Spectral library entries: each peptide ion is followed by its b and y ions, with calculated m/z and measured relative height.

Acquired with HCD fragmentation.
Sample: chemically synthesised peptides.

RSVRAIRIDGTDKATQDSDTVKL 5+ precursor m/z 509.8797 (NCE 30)
m/z:132.102, height:32, id:y1
m/z:250.159, height:4, id:b4++
m/z:260.197, height:86, id:y2
m/z:356.553, height:64, id:b9+++
m/z:359.265, height:7, id:y3
m/z:447.585, height:46, id:b12+++
m/z:460.313, height:11, id:y4
m/z:490.283, height:32, id:b13+++
m/z:513.962, height:21, id:b14+++
m/z:534.325, height:21, id:b9++
m/z:539.275, height:14, id:y10++
m/z:547.645, height:21, id:b15+++
m/z:575.340, height:14, id:y5
m/z:590.331, height:18, id:b16+++
m/z:603.322, height:7, id:y11++
m/z:613.360, height:14, id:b11++
m/z:628.673, height:14, id:b17+++
m/z:657.684, height:14, id:b18+++
m/z:662.372, height:29, id:y6
m/z:670.873, height:21, id:b12++
m/z:696.026, height:46, id:b19+++
m/z:729.709, height:100, id:b20+++
m/z:762.731, height:14, id:b21+++
m/z:777.399, height:21, id:y7
m/z:905.457, height:7, id:y8

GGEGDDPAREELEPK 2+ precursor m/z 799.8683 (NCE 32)
m/z:115.050, height:2, id:b2
m/z:147.113, height:12, id:y1
m/z:244.093, height:3, id:b3
m/z:244.166, height:100, id:y2
m/z:373.208, height:2, id:y3
m/z:416.141, height:1, id:b5
m/z:486.292, height:3, id:y4
m/z:531.168, height:4, id:b6
m/z:534.788, height:28, id:y9++
m/z:557.226, height:3, id:b11++
m/z:592.301, height:6, id:y10++
m/z:678.326, height:5, id:y12++
m/z:742.847, height:1, id:y13++
m/z:855.359, height:2, id:b9
m/z:984.402, height:2, id:b10
m/z:1068.568, height:15, id:y9
m/z:1113.444, height:15, id:b11
m/z:1183.595, height:1, id:y10
m/z:1226.528, height:10, id:b12
m/z:1355.571, height:55, id:b13

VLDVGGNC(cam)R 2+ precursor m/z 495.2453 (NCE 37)
m/z:175.119, height:8, id:y1
m/z:213.160, height:22, id:b2
m/z:328.187, height:27, id:b3
m/z:335.150, height:3, id:y2
m/z:506.214, height:10, id:y4
m/z:563.235, height:71, id:y5
m/z:662.304, height:58, id:y6
m/z:777.331, height:100, id:y7
m/z:890.415, height:14, id:y8

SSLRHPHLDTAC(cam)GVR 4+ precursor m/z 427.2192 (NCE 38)
m/z:175.071, height:4, id:b2
m/z:175.119, height:53, id:y1
m/z:246.123, height:8, id:y4++
m/z:274.187, height:15, id:y2
m/z:291.161, height:5, id:b5++
m/z:331.209, height:95, id:y3
m/z:339.688, height:4, id:b6++
m/z:348.518, height:5, id:b9+++
m/z:408.217, height:61, id:b7++
m/z:444.257, height:44, id:b4
m/z:464.759, height:15, id:b8++
m/z:491.239, height:100, id:y4
m/z:511.269, height:1, id:y13+++
m/z:522.273, height:79, id:b9++
m/z:562.277, height:7, id:y5
m/z:572.797, height:8, id:b10++
m/z:581.315, height:73, id:b5
m/z:678.368, height:7, id:b6
m/z:815.427, height:13, id:b7

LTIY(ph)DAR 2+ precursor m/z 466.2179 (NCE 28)
m/z:175.119, height:6, id:y1
m/z:215.139, height:27, id:b2
m/z:246.156, height:45, id:y2
m/z:359.152, height:29, id:y5++
m/z:361.183, height:7, id:y3
m/z:409.676, height:19, id:y6++
m/z:604.213, height:69, id:y4
m/z:686.280, height:1, id:b5
m/z:717.297, height:100, id:y5
m/z:818.344, height:60, id:y6

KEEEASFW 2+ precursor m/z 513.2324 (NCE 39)
m/z:205.097, height:100, id:y1
m/z:258.145, height:12, id:b2
m/z:352.166, height:18, id:y2
m/z:387.187, height:9, id:b3
m/z:411.187, height:1, id:b7++
m/z:439.198, height:3, id:y3
m/z:516.230, height:9, id:b4
m/z:587.267, height:9, id:b5
m/z:639.277, height:2, id:y5
m/z:674.299, height:14, id:b6
m/z:821.368, height:6, id:b7

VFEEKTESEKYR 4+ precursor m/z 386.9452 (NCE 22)
m/z:247.144, height:2, id:b2
m/z:338.182, height:1, id:y2
m/z:341.680, height:2, id:y5++
m/z:390.531, height:2, id:y9+++
m/z:433.546, height:7, id:y10+++
m/z:456.725, height:3, id:y7++
m/z:482.568, height:100, id:y11+++
m/z:520.772, height:2, id:y8++
m/z:585.293, height:8, id:y9++
m/z:649.815, height:3, id:y10++

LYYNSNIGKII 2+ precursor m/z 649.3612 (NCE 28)
m/z:132.102, height:12, id:y1
m/z:245.186, height:26, id:y2
m/z:277.155, height:78, id:b2
m/z:373.281, height:8, id:y3
m/z:430.302, height:31, id:y4
m/z:440.218, height:8, id:b3
m/z:511.287, height:7, id:y9++
m/z:527.272, height:9, id:b9++
m/z:543.386, height:10, id:y5
m/z:554.261, height:5, id:b4
m/z:583.814, height:7, id:b10++
m/z:592.819, height:5, id:y10++
m/z:641.293, height:4, id:b5
m/z:657.429, height:9, id:y6
m/z:744.461, height:21, id:y7
m/z:755.336, height:9, id:b6
m/z:858.504, height:39, id:y8
m/z:868.420, height:17, id:b7
m/z:925.441, height:7, id:b8
m/z:1021.568, height:100, id:y9
m/z:1053.536, height:27, id:b9
m/z:1166.620, height:13, id:b10
m/z:1184.631, height:18, id:y10

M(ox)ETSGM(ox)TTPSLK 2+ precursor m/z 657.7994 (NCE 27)
m/z:147.113, height:14, id:y1
m/z:260.197, height:7, id:y2
m/z:277.085, height:96, id:b2
m/z:347.229, height:7, id:y3
m/z:378.133, height:34, id:b3
m/z:425.721, height:2, id:y8++
m/z:444.282, height:100, id:y4
m/z:465.165, height:6, id:b4
m/z:469.237, height:3, id:y9++
m/z:519.760, height:9, id:y10++
m/z:522.186, height:3, id:b5
m/z:545.329, height:16, id:y5
m/z:646.377, height:24, id:y6
m/z:669.222, height:5, id:b6
m/z:770.270, height:3, id:b7
m/z:793.412, height:10, id:y7
m/z:850.434, height:37, id:y8
m/z:871.317, height:8, id:b8
m/z:937.466, height:64, id:y9
m/z:1038.514, height:73, id:y10
m/z:1055.402, height:1, id:b10
m/z:1167.556, height:7, id:y11

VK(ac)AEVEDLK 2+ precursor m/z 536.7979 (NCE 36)
m/z:147.113, height:24, id:y1
m/z:260.197, height:52, id:y2
m/z:270.181, height:47, id:b2
m/z:341.218, height:14, id:b3
m/z:375.224, height:21, id:y3
m/z:470.261, height:12, id:b4
m/z:487.264, height:10, id:y8++
m/z:504.266, height:21, id:y4
m/z:569.329, height:2, id:b5
m/z:603.335, height:24, id:y5
m/z:732.377, height:25, id:y6
m/z:803.415, height:100, id:y7
m/z:973.520, height:23, id:y8

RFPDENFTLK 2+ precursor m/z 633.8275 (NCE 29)
m/z:147.113, height:100, id:y1
m/z:260.197, height:83, id:y2
m/z:304.177, height:16, id:b2
m/z:361.245, height:43, id:y3
m/z:504.233, height:23, id:b8++
m/z:516.257, height:43, id:b4
m/z:645.299, height:24, id:b5
m/z:751.398, height:13, id:y6
m/z:759.342, height:57, id:b6
m/z:963.478, height:39, id:y8
m/z:1007.458, height:100, id:b8
m/z:1120.542, height:61, id:b9